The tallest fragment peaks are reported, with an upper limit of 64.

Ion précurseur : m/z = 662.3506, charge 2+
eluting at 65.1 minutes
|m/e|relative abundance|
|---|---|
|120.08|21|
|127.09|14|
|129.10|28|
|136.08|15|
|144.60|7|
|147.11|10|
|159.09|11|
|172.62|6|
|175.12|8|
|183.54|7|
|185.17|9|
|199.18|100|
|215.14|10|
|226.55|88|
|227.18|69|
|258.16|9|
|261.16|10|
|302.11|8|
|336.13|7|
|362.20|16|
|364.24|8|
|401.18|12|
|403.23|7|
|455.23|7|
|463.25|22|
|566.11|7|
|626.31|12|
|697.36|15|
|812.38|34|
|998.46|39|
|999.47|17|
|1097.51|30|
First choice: LIVWDAYTTNK
How sure: very high, 99%
Alternatives: n/a
Modifications: none
Error: -0.3 ppm
Measured neutral mass: 1322.687 Da
Marked peaks: 199.18 = a2, 227.18 = b2, 998.46 = y8, 812.38 = y7, 1097.51 = y9, 129.10 = y1-H2O, 463.25 = y4, 362.20 = y3, 697.36 = y6, 136.08 = Y immonium, 401.18 = internal VWD, 626.31 = y5, 159.09 = W immonium, 147.11 = y1, 261.16 = y2, 302.11 = internal WD

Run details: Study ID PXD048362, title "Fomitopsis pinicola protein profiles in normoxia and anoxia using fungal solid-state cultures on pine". Species sampled: Fomitopsis pinicola. Proteins were cut into peptides with trypsin. The peptides were measured on Orbitrap Exploris 480.